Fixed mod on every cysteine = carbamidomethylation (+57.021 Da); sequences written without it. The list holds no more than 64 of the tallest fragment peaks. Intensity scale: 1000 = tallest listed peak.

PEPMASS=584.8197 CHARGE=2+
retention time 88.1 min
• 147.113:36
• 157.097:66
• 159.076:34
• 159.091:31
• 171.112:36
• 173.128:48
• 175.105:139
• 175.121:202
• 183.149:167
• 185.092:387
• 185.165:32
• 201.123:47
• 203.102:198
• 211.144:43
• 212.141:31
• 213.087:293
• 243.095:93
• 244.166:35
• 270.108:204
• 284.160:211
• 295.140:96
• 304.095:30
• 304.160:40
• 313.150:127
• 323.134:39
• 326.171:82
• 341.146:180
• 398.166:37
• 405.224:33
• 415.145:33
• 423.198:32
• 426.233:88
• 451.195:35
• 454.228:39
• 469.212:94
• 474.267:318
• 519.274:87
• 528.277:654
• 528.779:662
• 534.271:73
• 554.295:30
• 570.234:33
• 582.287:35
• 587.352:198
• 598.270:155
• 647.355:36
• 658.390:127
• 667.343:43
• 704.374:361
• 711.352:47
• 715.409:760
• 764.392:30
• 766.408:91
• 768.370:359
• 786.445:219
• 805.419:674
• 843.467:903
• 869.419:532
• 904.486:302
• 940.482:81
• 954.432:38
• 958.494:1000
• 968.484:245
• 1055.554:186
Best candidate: LPN[Deamidated]GAGALGIER
Match confidence: confident, 99%
Close rivals: none
Molecular formula: C50H85N15O17
Theoretical neutral mass: 1167.6248 Da
Precursor error: +0.1 ppm
Matched intensity: 61%
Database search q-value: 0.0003
Measured neutral mass: 1167.625 Da
Assigned peaks: int. LG at 171.11; y1 at 175.12; a2 at 183.15; int. PN[Deamidated]-CO at 185.09; b2 at 211.14; int. PN[Deamidated] at 213.09; int. PN[Deamidated]G at 270.11; y2 at 304.16; b3 at 326.17; int. PN[Deamidated]GA at 341.15; int. PN[Deamidated]GAG at 398.17; a5 at 426.23; b5 at 454.23; y4 at 474.27; y11-H2O²⁺ at 519.27; y11²⁺ at 528.28; y11²⁺+i at 528.78; a7 at 554.30; b7 at 582.29; y5 at 587.35; y6 at 658.39; y7 at 715.41; y8 at 786.45; y9 at 843.47; y10-H2O at 940.48; y10 at 958.49; y11 at 1055.55

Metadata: Conditions of this sample: organism: Bdellovibrio bacteriovorus; material: cells; extract: whole cell extract; method: Q Exactive, HCD, 120 min gradient. Enzymatic digestion was performed using trypsin. Acquired with HCD fragmentation.